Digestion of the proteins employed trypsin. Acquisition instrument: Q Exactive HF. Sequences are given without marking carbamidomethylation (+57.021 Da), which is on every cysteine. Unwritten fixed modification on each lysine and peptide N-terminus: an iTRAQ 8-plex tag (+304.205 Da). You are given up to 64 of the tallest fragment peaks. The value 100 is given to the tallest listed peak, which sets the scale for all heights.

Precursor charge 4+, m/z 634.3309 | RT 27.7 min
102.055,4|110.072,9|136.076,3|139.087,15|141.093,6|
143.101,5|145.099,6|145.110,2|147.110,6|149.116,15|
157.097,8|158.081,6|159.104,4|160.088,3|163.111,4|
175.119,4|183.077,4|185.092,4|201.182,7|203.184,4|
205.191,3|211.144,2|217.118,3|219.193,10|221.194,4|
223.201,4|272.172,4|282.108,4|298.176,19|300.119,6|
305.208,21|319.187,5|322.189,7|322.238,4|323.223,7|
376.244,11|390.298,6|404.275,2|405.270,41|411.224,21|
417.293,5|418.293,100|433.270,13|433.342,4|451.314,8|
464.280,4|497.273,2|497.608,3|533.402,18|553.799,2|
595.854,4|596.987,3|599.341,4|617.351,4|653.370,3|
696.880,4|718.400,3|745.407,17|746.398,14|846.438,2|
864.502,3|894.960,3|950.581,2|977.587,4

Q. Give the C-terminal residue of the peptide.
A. Arginine, R.

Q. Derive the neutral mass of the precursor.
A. (m/z − 1.00728) × 4 = 2533.294 Da.

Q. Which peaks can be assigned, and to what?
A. {"y1 +R": 175.119, "y2 +P": 272.172, "y4 +CK": 864.502, "y5 +I": 977.587, "y7++ +NV": 595.854, "y8++ +D": 653.370, "y9++ +S": 696.880, "y10++ +P": 745.407, "y10+++": 497.273, "y12++ +SD": 846.438, "y13++ +P": 894.960, "b1 +A": 376.244, "b2 +G": 433.270, "b4 +PS": 617.351, "b5 +E": 746.398, "b4-H2O": 599.341, "a2": 405.270, "a5": 718.400, "internal PSD-H2O": 282.108, "internal PSD": 300.119, "imm. E": 102.055, "y10+++ M+1": 497.608}

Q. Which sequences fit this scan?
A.
- AGPSEPSDPSDNVICKPR, probability 99%

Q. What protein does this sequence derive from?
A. Projectin (C7M84_009914, A0A423T5F8), residues 228 to 245.

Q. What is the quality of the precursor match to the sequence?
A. We calculate m/z 634.3337, so the error is -4.4 ppm.

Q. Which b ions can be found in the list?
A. b1, b2, b4 and b5.